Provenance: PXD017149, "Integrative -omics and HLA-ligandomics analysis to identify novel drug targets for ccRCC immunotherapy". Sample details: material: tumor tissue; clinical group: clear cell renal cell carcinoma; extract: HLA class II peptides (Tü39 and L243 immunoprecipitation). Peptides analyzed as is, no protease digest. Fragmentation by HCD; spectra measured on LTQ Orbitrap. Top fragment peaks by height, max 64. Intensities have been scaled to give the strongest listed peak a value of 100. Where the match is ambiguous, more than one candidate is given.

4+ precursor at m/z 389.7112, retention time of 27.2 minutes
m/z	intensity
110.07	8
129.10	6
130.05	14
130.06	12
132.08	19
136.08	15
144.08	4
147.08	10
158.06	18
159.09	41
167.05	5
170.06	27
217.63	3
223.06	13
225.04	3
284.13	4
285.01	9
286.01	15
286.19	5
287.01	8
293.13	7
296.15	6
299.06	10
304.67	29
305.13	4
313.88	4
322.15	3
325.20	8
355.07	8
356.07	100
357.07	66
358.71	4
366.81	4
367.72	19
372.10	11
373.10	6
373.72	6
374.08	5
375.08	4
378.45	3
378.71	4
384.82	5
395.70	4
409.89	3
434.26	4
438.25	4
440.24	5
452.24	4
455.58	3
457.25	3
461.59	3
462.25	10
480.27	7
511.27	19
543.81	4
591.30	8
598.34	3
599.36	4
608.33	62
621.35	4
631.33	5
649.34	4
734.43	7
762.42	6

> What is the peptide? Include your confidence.
WYKRGGSLPARHQ
Assignment confidence: 0.99

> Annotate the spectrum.
110.07 -> imm. H, 130.05 -> y1-NH3, 136.08 -> imm. Y, 147.08 -> y1, 159.09 -> imm. W, 284.13 -> y2, 296.15 -> y5-NH3++, 304.67 -> y5++, 322.15 -> a2, 325.20 -> PAR internal, 440.24 -> y3, 457.25 -> y12+++, 462.25 -> PARH internal, 511.27 -> y4, 591.30 -> y5-NH3, 608.33 -> y5